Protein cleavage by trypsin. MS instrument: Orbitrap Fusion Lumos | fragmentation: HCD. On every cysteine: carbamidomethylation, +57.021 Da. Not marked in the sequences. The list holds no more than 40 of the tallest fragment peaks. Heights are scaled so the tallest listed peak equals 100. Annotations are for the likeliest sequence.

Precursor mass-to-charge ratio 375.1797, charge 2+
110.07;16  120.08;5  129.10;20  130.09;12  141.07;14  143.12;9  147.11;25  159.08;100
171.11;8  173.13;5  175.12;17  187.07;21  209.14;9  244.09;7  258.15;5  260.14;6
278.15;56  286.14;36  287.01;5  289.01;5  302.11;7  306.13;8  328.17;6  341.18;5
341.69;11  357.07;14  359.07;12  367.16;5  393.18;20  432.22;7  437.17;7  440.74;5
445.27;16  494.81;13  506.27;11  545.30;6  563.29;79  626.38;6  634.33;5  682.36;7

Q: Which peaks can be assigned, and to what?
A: y1 (147.11), y2 (278.15), y3 (393.18), y4 (506.27), y5 (563.29), y6 (634.33), b2 (187.07), b3 (244.09), y1-H2O (129.10), y1-NH3 (130.09), y2-H2O (260.14), a2 (159.08), int GL-CO (143.12), int GL (171.11), int GLD (286.14)

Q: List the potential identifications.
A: DAGLDMK
Est. probability: 99%
Lower-ranked matches: none

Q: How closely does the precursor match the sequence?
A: The calculated m/z comes out at 375.1785, for an error of +3.1 ppm.

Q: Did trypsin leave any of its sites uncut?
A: No missed sites.

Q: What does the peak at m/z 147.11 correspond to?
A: For m/z 147.11, the assignment is y1: the last residue (K), charge 1+.

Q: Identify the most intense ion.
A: The signal at m/z 159.08 is annotated a2: the first 2 residues (DA), charge 1+, minus CO.